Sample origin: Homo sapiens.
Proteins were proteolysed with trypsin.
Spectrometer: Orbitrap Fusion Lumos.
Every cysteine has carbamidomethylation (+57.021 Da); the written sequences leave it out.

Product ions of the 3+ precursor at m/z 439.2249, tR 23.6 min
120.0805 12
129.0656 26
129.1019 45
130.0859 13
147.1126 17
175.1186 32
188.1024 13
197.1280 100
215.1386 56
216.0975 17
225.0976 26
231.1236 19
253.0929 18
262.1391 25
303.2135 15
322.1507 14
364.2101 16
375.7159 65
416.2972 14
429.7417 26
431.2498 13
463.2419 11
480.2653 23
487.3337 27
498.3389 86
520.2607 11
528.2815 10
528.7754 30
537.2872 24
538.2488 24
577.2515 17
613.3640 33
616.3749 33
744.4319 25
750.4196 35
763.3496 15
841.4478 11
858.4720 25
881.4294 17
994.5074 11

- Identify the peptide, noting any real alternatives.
  PSHLTNKFEDK - 0.99

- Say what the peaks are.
  120.0805 imm(F), 129.1019 y1-H2O, 130.0859 y1-NH3, 147.1126 y1, 262.1391 y2, 322.1507 b3, 463.2419 b8^2, 538.2488 y4, 763.3496 y6-NH3, 881.4294 y7, 994.5074 y8